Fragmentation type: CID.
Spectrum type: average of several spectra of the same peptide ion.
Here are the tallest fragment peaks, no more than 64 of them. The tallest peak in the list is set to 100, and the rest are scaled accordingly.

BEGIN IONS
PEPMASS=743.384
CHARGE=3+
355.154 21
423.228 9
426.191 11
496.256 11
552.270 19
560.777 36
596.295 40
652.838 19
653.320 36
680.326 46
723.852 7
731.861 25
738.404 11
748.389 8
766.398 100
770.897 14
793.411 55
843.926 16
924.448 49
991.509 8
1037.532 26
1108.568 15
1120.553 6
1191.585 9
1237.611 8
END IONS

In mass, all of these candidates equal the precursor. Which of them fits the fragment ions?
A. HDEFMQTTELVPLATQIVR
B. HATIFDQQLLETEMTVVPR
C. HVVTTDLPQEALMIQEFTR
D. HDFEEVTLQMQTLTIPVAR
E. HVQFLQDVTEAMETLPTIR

C = HVVTTDLPQEALMIQEFTR. A count of matched b and y ions gives 0 for A, 1 for B, 18 for C, 0 for D and 0 for E.

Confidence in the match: almost certain, 99%
Fragment matches:
423.228: y3
552.270: y4
680.326: y5
793.411: y6
924.448: y7
1037.532: y8
1108.568: y9
1237.611: y10
731.861: y12 2+
653.320: b6
766.398: b7
991.509: b9
496.256: b9 2+
1120.553: b10
560.777: b10 2+
1191.585: b11
596.295: b11 2+
652.838: b12 2+
748.389: b7-H2O
738.404: a7
355.154: internal-PQE
426.191: internal-PQEA